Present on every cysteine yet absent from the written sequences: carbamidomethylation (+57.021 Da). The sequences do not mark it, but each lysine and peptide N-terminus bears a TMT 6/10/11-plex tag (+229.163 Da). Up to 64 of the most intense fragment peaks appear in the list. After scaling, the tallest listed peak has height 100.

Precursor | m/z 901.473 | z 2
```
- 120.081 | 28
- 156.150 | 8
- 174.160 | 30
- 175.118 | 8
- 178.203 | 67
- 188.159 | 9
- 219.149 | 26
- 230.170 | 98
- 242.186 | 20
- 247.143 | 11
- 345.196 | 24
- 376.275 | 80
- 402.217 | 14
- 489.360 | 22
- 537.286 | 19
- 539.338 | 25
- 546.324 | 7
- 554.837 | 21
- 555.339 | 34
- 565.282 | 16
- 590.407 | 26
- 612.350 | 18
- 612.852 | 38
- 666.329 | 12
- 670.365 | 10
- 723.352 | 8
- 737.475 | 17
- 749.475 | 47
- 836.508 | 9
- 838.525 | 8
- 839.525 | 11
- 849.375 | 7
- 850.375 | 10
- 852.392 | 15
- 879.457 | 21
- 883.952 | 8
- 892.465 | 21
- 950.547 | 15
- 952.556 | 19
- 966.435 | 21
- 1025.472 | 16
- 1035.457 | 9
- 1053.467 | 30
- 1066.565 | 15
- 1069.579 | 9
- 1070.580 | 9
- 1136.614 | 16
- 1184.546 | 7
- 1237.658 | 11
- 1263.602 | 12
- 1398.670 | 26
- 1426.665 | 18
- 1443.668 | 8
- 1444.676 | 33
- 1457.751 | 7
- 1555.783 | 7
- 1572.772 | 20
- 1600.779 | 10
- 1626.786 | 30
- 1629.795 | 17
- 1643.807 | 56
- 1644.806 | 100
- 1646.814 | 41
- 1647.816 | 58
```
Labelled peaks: 230.170 -> cleaved tag, 345.196 -> b1, 376.275 -> y1, 402.217 -> b2, 537.286 -> a3, 539.338 -> y2, 565.282 -> b3, 666.329 -> b4, 723.352 -> b5, 749.475 -> y4, 836.508 -> y5, 852.392 -> b6, 892.465 -> precursor-H2O^2+, 950.547 -> y6, 966.435 -> b7, 1025.472 -> a8, 1035.457 -> b8-H2O, 1053.467 -> b8, 1136.614 -> y8, 1237.658 -> y9, 1263.602 -> b10, 1398.670 -> a11, 1426.665 -> b11, 1457.751 -> y11
Candidate peptides: {"DGYTGENSPLYK": "99%"}
PTMs: only the fixed ones
Theoretical neutral mass: 1800.9300 Da
Backbone bonds with an ion: 10 of 11
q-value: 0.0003
Observed mass: 1800.931 Da
Residues whose order the peaks leave open: P9-L10

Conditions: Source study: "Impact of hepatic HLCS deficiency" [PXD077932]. The material is from Mus musculus. Experimental condition: run type: fraction series; material: liver; genotype: Hlcs floxed; time: 24 h fasted; tmt mix: eGFP-injected control and iCre-injected Hlcs liver knockout; fraction: 14. Protease for the digest: trypsin. The fragmentation method was HCD, and the measurements were made on Orbitrap Fusion Lumos.